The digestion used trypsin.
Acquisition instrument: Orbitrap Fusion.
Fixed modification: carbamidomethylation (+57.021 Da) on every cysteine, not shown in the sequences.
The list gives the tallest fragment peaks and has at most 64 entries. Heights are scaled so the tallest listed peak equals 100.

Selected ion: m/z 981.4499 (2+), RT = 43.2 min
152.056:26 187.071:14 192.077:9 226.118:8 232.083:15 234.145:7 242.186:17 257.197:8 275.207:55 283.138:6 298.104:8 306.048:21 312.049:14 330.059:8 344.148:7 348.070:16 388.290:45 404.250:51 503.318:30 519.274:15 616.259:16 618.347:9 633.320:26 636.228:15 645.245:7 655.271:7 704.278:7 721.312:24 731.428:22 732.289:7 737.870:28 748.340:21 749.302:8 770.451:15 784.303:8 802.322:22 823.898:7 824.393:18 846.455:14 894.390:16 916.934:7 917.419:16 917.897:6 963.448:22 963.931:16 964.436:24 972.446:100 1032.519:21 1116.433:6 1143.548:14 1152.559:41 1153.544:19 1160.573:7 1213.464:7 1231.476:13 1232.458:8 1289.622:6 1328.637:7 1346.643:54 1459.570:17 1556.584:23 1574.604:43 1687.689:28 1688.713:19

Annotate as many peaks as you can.
  187.071 b2
  242.186 int. IK
  257.197 y2-H2O
  275.207 y2
  298.104 b3-H2O
  388.290 y3
  503.318 y4
  616.259 b6
  618.347 y5
  655.271 b7-H2O
  731.428 y6
  737.870 y13^2
  784.303 b8-H2O
  802.322 b8
  823.898 y15^2
  846.455 y7
  916.934 y17^2
  972.446 parent-H2O^2
  1032.519 y9
  1116.433 b11
  1143.548 y10-NH3
  1160.573 y10
  1213.464 b12-H2O
  1231.476 b12
  1289.622 y11
  1328.637 y12-H2O
  1346.643 y12
  1459.570 b14
  1556.584 b15-H2O
  1574.604 b15
  1687.689 b16

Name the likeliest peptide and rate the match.
1) EGEGDKGEQGEDLDDIKK (confidence 99%)